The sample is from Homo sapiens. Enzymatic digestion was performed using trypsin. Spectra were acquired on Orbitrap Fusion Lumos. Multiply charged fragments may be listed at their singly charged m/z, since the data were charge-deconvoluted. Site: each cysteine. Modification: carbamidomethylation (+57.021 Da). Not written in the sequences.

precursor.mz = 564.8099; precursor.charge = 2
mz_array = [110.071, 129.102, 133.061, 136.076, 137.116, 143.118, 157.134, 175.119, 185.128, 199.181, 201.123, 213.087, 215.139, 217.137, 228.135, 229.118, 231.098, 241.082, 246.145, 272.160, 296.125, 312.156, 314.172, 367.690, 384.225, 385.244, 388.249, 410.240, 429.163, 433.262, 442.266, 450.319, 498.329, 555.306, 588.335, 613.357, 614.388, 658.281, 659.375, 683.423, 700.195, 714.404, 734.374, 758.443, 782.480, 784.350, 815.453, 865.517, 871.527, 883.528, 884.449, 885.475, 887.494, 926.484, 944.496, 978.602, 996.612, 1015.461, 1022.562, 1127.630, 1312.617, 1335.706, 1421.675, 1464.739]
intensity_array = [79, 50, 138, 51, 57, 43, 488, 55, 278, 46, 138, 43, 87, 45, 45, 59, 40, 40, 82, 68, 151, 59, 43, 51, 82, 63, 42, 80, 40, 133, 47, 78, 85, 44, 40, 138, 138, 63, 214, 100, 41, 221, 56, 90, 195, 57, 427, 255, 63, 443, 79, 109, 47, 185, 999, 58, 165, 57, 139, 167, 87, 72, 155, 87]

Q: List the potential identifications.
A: AIETTDIISR[+10.0083]
Match confidence: 0.99

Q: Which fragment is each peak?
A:
ion	m/z
b9	944.496
a2	157.134
y7	815.453
b2	185.128
y6	714.404
b9-18	926.484
y5	613.357
y4	498.329
y2	272.160
y3	385.244
b3	314.172

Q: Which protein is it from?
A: Serine/threonine-protein phosphatase PGAM5, mitochondrial (PGAM5, Q96HS1), residues 153 to 162.

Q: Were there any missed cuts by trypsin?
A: No missed cleavages.

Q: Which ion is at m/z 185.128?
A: The ion at m/z 185.128 is b2, corresponding to the first 2 residues (AI), charge 1+.